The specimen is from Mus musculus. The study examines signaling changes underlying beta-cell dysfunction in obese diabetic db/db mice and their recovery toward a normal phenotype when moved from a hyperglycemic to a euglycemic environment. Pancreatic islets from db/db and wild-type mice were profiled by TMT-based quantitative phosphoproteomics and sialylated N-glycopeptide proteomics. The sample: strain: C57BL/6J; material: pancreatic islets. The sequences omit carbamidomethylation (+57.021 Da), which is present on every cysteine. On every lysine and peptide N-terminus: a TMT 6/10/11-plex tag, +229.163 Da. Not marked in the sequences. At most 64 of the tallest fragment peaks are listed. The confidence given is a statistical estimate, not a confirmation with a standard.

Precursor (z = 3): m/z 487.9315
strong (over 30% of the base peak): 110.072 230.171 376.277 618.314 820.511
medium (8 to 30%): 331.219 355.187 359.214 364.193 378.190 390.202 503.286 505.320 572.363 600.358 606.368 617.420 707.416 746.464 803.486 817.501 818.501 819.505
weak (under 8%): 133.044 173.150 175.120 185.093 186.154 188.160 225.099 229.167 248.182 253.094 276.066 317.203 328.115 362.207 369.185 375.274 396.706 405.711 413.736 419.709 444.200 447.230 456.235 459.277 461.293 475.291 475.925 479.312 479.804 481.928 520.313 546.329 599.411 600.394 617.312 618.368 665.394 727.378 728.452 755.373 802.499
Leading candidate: CLN[Deamidated]HTTQ[Deamidated]K - near certain
Modified residues: deamidation on N3 and deamidation on Q7; Chemical formula: C56[13C]8H106N14[15N]2O20S; Theoretical neutral mass: 1460.7699 Da; Precursor error: +1.9 ppm; Share of listed intensity explained: 50%; Bonds covered: 7 of 7; Residues whose order the peaks leave open: none
Labelled peaks: 110.072 immonium H, 133.044 immonium C(cam), 225.099 N[Deamidated]H-CO internal, 230.171 cleaved tag, 253.094 N[Deamidated]H internal, 362.207 a1, 369.185 b4-H2O²⁺, 376.277 y1, 378.190 b4²⁺, 390.202 b1, 413.736 y5-H2O²⁺, 419.709 b5-H2O²⁺, 475.291 a2, 481.928 prec-H2O³⁺, 503.286 b2, 505.320 y2, 606.368 y3, 618.314 b3, 707.416 y4, 727.378 a4, 755.373 b4